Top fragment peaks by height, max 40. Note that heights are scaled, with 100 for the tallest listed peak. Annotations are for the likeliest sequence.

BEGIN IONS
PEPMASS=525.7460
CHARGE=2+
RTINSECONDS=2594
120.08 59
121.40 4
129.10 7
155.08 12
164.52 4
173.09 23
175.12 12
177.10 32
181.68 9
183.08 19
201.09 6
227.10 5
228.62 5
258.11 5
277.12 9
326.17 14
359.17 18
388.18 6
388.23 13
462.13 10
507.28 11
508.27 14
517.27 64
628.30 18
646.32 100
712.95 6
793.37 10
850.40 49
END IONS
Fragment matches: y1 at 175.12, y3 at 388.23, y4 at 517.27, y5 at 646.32, y7 at 850.40, b2 at 201.09, b3 at 258.11, y5-H2O at 628.30, b2-H2O at 183.08, a2 at 173.09, internal FE at 277.12, imm F at 120.08
Hits:
* EAGFEENVR: firm, 99%
Molecular formula: C44H67N13O17
Theoretical neutral mass: 1049.4778 Da
Precursor error: -0.3 ppm
Intensity explained: 69%
Backbone bonds with an ion: 6 of 8
Observed mass: 1049.477 Da
Residues the ladder does not order: E1-A2, N7-V8

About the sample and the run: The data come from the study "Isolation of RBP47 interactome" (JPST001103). The sample material stems from Arabidopsis thaliana. Sample conditions: material: leaf; extract: anti-GFP immunoprecipitate, on-bead tryptic digest. Digestion of the proteins employed trypsin. Recorded on LTQ Orbitrap.